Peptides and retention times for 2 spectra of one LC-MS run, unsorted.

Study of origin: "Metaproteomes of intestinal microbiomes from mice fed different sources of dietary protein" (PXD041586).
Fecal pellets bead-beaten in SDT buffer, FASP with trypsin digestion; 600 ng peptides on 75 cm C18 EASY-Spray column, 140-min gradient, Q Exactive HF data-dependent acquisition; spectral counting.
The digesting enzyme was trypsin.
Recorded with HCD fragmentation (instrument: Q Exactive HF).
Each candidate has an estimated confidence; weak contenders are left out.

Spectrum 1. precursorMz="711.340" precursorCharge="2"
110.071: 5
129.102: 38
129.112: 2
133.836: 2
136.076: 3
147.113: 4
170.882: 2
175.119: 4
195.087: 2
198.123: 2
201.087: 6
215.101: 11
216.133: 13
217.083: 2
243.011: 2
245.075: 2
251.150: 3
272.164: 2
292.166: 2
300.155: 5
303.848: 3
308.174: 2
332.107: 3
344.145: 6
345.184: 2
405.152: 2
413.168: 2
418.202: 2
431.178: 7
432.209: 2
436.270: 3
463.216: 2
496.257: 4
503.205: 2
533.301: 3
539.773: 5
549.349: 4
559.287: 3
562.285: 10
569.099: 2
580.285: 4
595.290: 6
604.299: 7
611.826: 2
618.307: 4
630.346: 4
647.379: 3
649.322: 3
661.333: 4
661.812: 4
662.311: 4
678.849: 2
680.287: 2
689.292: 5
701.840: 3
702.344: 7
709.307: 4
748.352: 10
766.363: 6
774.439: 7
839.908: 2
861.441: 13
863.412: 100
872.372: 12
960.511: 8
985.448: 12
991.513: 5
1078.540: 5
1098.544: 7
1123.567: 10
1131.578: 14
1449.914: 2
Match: VDESKPWNQYR [probable]
Assignments: 863.412: y6; 216.133: internal-SK; 215.101: b2; 431.178: b4; 702.344: precursor-H2O++; 604.299: y9++; 344.145: b3; 595.290: y9-H2O++; 766.363: y5; 1078.540: y8; 991.513: y7; 539.773: y8++; 496.257: y7++; 662.311: y10++ isotope; 175.119: y1; 661.812: y10++; 580.285: y4; 332.107: internal-DES; 136.076: immonium Y; 245.075: internal-DE; 413.168: b4-H2O; 198.123: internal-SK-H2O; 432.209: y6++; 129.112: immonium R; 217.083: internal-ES
RT: 45.5 min

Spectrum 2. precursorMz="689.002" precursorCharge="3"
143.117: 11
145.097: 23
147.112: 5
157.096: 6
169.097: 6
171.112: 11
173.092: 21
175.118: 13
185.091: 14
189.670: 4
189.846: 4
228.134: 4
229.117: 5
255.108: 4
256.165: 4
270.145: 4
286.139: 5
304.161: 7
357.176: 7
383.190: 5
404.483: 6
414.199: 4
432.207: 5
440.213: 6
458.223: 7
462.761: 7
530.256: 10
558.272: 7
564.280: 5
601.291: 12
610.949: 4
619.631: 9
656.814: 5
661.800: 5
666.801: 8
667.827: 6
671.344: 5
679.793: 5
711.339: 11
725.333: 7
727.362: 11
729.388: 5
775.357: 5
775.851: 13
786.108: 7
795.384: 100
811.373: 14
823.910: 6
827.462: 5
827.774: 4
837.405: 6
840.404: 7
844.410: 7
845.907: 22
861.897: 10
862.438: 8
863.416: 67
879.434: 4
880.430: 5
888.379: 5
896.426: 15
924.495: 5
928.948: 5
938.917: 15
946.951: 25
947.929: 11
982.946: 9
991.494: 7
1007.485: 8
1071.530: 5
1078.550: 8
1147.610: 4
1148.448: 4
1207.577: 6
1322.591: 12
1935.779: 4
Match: TATTTPAVDESKPWNQYR [confident]
Assignments: 795.384: y13++; 863.416: y6; 946.951: y16++; 145.097: a2; 845.907: y14++; 173.092: b2; 896.426: y15++; 175.118: y1; 1322.591: y10; 171.112: internal-AV; 143.117: internal-AV-CO; 711.339: y11++; 1078.550: y8; 840.404: b9-H2O; 991.494: y7; 357.176: b4-H2O; 458.223: b5-H2O; 1207.577: y9; 169.097: internal-PA; 837.405: y14-NH3++; 661.800: y10++; 383.190: internal-PAVD; 432.207: y6++; 286.139: internal-AVD; 270.145: internal-TPA
RT: 54.1 min